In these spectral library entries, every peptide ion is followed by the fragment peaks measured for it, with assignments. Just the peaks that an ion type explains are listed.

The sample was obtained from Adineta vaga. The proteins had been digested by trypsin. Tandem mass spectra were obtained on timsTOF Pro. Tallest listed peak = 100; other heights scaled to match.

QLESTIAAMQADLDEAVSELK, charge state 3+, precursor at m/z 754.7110
260.107; 7 <int(MQ)>
260.196; 11 <y2>
331.145; 7 <int(AMQ)>
354.166; 11 <b3-NH3>
371.197; 26 <b3>
446.172; 9 <int(MQAD)>
476.273; 37 <y4>
541.262; 31 <b5-H2O>
559.274; 18 <b5>
575.341; 29 <y5>
646.378; 40 <y6>
654.343; 42 <b6-H2O>
672.359; 30 <b6>
725.382; 41 <b7-H2O>
743.395; 50 <b7>
757.414; 7 <y7-H2O>
775.421; 49 <y7>
796.419; 68 <b8-H2O>
814.433; 85 <b8>
872.429; 12 <y8-H2O>
890.448; 100 <y8>
927.464; 13 <b9-H2O>
928.446; 11 <b9-NH3>
945.471; 15 <b9>
1003.530; 42 <y9>
1118.559; 77 <y10>
1126.551; 11 <b11-H2O>
1189.597; 69 <y11>
1299.640; 23 <y12-H2O>
1317.655; 26 <y12>
1431.674; 8 <y13-NH3>
1448.696; 9 <y13>
Match confidence: 99%

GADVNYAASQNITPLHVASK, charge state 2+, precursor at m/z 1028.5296
305.182; 2 <y3>
404.252; 2 <y4>
457.206; 2 <b5>
541.312; 3 <y5>
592.276; 1 <a6>
603.242; 2 <b6-NH3>
620.270; 6 <b6>
663.308; 1 <a7>
691.303; 4 <b7>
745.317; 2 <b8-NH3>
751.446; 10 <y7>
762.347; 4 <b8>
800.434; 1 <y15²⁺>
849.377; 2 <b9>
852.495; 6 <y8>
965.575; 2 <y9>
977.432; 1 <b10>
1020.015; 4 <precursor-NH3²⁺>
1079.625; 2 <y10>
1204.562; 1 <b12>
1207.679; 2 <y11>
1294.716; 3 <y12>
1365.742; 3 <y13>
1436.779; 2 <y14>
1599.853; 2 <y15>
1713.896; 3 <y16>
1812.967; 3 <y17>
2056.047; 100 <precursor>
Match confidence: 99%

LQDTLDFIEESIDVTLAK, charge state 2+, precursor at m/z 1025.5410
242.150; 3 <b2>
357.180; 8 <b3>
440.212; 5 <b4-H2O>
441.200; 4 <b4-NH3>
445.193; 4 <int(DTLD)>
458.227; 7 <b4>
531.350; 7 <y5>
543.314; 5 <a5>
553.306; 6 <b5-H2O>
571.309; 15 <b5>
646.382; 9 <y6>
668.323; 5 <b6-H2O>
686.338; 20 <b6>
759.464; 4 <y7>
805.413; 4 <a7>
815.395; 5 <b7-H2O>
833.405; 26 <b7>
846.497; 18 <y8>
928.470; 5 <b8-H2O>
946.490; 20 <b8>
975.536; 15 <y9>
1104.581; 35 <y10>
1199.655; 3 <y11-H2O>
1217.665; 18 <y11>
1364.740; 8 <y12>
1479.763; 10 <y13>
1936.994; 6 <y17>
2050.059; 100 <precursor>
Match confidence: 99%